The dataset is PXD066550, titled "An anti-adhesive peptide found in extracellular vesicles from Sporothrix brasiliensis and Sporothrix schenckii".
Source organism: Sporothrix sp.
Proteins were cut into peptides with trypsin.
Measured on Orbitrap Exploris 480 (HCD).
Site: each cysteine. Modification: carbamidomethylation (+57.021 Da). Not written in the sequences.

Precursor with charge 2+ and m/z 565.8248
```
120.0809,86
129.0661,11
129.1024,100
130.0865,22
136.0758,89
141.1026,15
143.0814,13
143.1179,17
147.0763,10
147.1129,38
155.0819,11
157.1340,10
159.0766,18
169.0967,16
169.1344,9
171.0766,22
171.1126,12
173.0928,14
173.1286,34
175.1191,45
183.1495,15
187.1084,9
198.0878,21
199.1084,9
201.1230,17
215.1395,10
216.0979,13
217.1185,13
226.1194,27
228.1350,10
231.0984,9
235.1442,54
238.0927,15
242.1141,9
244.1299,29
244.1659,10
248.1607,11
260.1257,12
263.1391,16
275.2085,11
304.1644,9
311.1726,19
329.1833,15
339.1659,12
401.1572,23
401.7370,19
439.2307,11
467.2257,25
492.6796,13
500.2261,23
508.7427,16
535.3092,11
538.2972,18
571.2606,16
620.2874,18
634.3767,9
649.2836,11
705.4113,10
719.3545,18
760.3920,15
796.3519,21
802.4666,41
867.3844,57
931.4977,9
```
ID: QSLPAVSTVTK
Confidence in the match: 99%
Mods: none | Calculated mass: 1129.6343 Da | Error: +0.7 ppm | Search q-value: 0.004 | Precursor neutral mass: 1129.635 Da | Order not shown by the fragments: Q1-S2, S7-V9
Peaks accounted for:
```
120.0809,86 (?)
129.0661,11 (?)
129.1024,100 (y1-H2O)
130.0865,22 (y1-NH3)
136.0758,89 (?)
141.1026,15 (?)
143.0814,13 (?)
143.1179,17 (?)
147.0763,10 (?)
147.1129,38 (y1)
155.0819,11 (?)
157.1340,10 (?)
159.0766,18 (?)
169.0967,16 (?)
169.1344,9 (?)
171.0766,22 (?)
171.1126,12 (?)
173.0928,14 (?)
173.1286,34 (?)
175.1191,45 (?)
183.1495,15 (?)
187.1084,9 (?)
198.0878,21 (b2-H2O)
199.1084,9 (?)
201.1230,17 (?)
215.1395,10 (?)
216.0979,13 (b2)
217.1185,13 (?)
226.1194,27 (?)
228.1350,10 (?)
231.0984,9 (?)
235.1442,54 (?)
238.0927,15 (?)
242.1141,9 (?)
244.1299,29 (?)
244.1659,10 (?)
248.1607,11 (y2)
260.1257,12 (?)
263.1391,16 (?)
275.2085,11 (?)
304.1644,9 (?)
311.1726,19 (b3-H2O)
329.1833,15 (b3)
339.1659,12 (?)
401.1572,23 (?)
401.7370,19 (y8²⁺)
439.2307,11 (?)
467.2257,25 (?)
492.6796,13 (?)
500.2261,23 (?)
508.7427,16 (?)
535.3092,11 (y5)
538.2972,18 (?)
571.2606,16 (?)
620.2874,18 (?)
634.3767,9 (y6)
649.2836,11 (?)
705.4113,10 (y7)
719.3545,18 (?)
760.3920,15 (?)
796.3519,21 (?)
802.4666,41 (y8)
867.3844,57 (?)
931.4977,9 (?)
```